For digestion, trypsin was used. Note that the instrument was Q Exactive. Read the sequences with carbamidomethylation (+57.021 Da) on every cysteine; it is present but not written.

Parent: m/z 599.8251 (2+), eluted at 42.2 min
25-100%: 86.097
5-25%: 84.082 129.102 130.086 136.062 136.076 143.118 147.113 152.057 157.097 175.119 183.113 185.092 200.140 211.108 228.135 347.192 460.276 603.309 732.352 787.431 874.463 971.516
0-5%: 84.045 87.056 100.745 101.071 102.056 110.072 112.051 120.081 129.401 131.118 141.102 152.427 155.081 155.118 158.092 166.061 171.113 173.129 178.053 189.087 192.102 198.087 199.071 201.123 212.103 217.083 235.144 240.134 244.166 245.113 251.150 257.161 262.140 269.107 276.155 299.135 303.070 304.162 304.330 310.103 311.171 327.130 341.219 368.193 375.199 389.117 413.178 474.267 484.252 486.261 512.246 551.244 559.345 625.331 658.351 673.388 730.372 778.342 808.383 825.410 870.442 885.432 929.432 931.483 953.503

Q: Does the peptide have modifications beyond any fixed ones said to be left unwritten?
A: No reportable modification.

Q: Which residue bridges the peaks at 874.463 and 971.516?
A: Gap 97.053: proline (P), residue mass 97.053.

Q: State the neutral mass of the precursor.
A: (m/z − 1.00728) × 2 = 1197.636 Da.

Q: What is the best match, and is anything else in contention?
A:
* INPSNNVLAEK - 99%

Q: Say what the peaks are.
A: 84.045 [Imm-E-H2O] | 84.082 [Imm-K-NH3] | 86.097 [Imm-L/I] | 87.056 [Imm-N] | 102.056 [Imm-E] | 129.102 [y1-H2O] | 130.086 [y1-NH3] | 147.113 [y1] | 157.097 [internal-PS-CO] | 185.092 [internal-PS] | 200.140 [a2] | 211.108 [b2-NH3] | 212.103 [internal-NP] | 228.135 [b2] | 276.155 [y2] | 299.135 [internal-NPS] | 347.192 [y3] | 413.178 [internal-NPSN] | 460.276 [y4] | 486.261 [y9^2+] | 512.246 [internal-PSNNV] | 559.345 [y5] | 625.331 [internal-PSNNVL] | 673.388 [y6] | 787.431 [y7] | 874.463 [y8] | 953.503 [y9-H2O] | 971.516 [y9]

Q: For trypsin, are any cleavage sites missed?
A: Zero.